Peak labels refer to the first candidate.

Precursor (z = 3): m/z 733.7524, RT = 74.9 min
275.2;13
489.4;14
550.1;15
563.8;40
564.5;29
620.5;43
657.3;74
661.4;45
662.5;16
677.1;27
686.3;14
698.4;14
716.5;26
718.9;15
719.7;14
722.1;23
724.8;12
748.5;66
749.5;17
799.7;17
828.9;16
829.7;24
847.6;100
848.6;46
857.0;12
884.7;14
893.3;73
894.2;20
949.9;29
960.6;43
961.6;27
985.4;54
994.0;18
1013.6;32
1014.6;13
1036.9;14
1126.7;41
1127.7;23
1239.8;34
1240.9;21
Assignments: 275.2 [y2], 489.4 [y4], 661.4 [y6], 748.5 [y7], 847.6 [y8], 960.6 [y9], 828.9 [y15^2], 893.3 [y16^2], 949.9 [y17^2], 985.4 [y18^2], 657.3 [y18^3], 884.7 [b8], 1013.6 [b9], 1126.7 [b10], 563.8 [b10^2], 1239.8 [b11], 620.5 [b11^2], 677.1 [b12^2], 662.5 [y6 iso1], 749.5 [y7 iso1], 848.6 [y8 iso1], 961.6 [y9 iso1], 1014.6 [b9 iso1], 1127.7 [b10 iso1], 1240.9 [b11 iso1]
Rank 1: TEAIKELVELLIVSGDVDKK
Match confidence: 0.99
Modified residues: none | Chemical formula: C98H171N23O33 | Calculated mass: 2198.2410 Da | Precursor mass error: -2.5 ppm | Explained intensity: 77% | Bond coverage: 13 of 19 | Precursor neutral mass: 2198.235 Da | Order not fixed by the main ion series: T1-E2, E6-V8, G15-D16, V17-D18

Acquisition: The sample: run type: fraction series; organism: Methanosaeta and Candidatus Velamenicoccus archaeovorus (enrichment culture); material: cells; medium: methanogenic medium with limonene as carbon source; fraction: gel slice 10. The protein sample was treated with trypsin for digestion. Which instrument and fragmentation? LTQ Orbitrap Velos and CID. Low-resolution MS/MS; allow 0.5 m/z on fragment masses.